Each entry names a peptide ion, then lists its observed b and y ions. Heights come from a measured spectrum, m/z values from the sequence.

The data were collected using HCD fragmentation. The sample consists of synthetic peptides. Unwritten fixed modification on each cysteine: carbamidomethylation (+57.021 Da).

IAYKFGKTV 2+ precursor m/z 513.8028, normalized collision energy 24
118.086	50	y1
185.128	589	b2
219.134	430	y2
348.192	90	b3
404.250	110	y4
404.739	40	b7 2+
421.742	579	y7 2+
455.263	579	b8 2+
457.261	400	y8 2+
476.287	90	b4
551.319	310	y5
623.355	110	b5
679.414	250	y6
808.472	460	b7
842.477	999	y7
909.519	50	b8
913.514	470	y8

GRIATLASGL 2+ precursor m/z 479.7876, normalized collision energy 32
132.102	769	y1
189.123	789	y2
214.130	50	b2
276.155	270	y3
306.695	30	b6 2+
327.214	30	b3
347.193	30	y4
398.251	70	b4
499.299	280	b5
612.383	759	b6
683.420	999	b7
770.452	579	b8
827.473	659	b9

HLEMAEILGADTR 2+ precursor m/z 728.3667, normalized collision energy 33
175.119	380	y1
251.150	889	b2
276.167	999	y2
380.193	190	b3
511.233	100	b4
519.252	220	y5
582.270	100	b5
632.336	150	y6
711.313	170	b6
745.420	160	y7
824.397	110	b7
874.463	150	y8
945.500	250	y9
994.503	100	b9
1076.541	370	y10
1180.567	80	b11
1205.583	889	y11
1318.667	270	y12